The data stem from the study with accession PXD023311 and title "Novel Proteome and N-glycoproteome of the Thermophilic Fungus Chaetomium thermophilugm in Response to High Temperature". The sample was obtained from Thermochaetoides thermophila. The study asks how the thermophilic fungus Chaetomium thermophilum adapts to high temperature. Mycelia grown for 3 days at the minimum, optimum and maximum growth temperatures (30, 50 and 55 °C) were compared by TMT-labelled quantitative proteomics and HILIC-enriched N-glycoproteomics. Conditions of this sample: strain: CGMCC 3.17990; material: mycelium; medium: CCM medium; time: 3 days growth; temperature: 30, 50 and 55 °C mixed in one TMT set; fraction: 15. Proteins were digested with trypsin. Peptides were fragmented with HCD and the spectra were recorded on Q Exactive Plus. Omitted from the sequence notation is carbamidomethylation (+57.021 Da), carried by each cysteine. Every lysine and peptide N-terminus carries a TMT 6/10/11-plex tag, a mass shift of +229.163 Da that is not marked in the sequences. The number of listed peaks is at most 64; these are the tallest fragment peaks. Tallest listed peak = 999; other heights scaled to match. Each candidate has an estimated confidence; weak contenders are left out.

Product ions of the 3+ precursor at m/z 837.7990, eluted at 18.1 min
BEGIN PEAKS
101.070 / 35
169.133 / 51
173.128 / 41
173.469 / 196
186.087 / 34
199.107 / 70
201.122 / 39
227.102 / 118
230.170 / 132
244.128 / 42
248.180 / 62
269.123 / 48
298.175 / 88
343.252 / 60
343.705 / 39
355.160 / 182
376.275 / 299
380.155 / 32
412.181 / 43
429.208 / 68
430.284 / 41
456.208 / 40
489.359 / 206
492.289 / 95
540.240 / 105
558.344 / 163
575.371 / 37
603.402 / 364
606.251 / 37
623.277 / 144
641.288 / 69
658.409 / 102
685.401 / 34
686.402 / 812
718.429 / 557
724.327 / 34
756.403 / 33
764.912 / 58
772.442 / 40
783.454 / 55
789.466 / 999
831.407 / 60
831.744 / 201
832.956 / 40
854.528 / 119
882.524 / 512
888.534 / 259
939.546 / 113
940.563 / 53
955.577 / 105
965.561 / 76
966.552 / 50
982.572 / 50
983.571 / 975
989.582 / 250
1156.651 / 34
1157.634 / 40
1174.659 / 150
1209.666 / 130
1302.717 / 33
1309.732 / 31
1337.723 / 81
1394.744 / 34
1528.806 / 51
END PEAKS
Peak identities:
789.47	y5
983.57	b7
686.40	b4
718.43	y4
882.52	b6
603.40	y3
376.28	y1
888.53	y6
989.58	y7
489.36	y2
355.16	PEQ internal
558.34	b3
1174.66	y9
230.17	cleaved tag
1209.67	b9
854.53	a6
227.10	PE internal
955.58	a7
540.24	PEQGQ internal
658.41	a4
298.18	PVT internal
1337.72	b10
965.56	b7-H2O
199.11	TP internal
641.29	PEQGQT internal
343.25	b1
764.91	y12^2
783.45	b5
1528.81	y12
966.55	b7-NH3
412.18	PEQG internal
173.13	VT-CO internal
430.28	b2
772.44	y5-NH3
1157.63	y9-NH3
456.21	TPEQ internal
201.12	VT internal
101.07	imm(Q)
186.09	QG internal
1394.74	b11
1156.65	y9-H2O
756.40	y12-NH3^2
1302.72	y10
1309.73	a10
Match: ISQQPVTPEQGQTVAN(+0.98)NIK
Reliability: strong
Modifications: deamidation on N16
Elemental formula: C103[13C]8H185N27[15N]2O36
Monoisotopic mass: 2510.3746 Da
Precursor error: +0.2 ppm
Explained intensity: 84%
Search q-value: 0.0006
From protein: GTP-binding protein rho1-like protein (CTHT_0013650, G0S1H8)
Position in protein: 135-153
Taxon: Chaetomium thermophilum
Precursor neutral mass: 2510.375 Da
Stretches of unproven order: P8-E9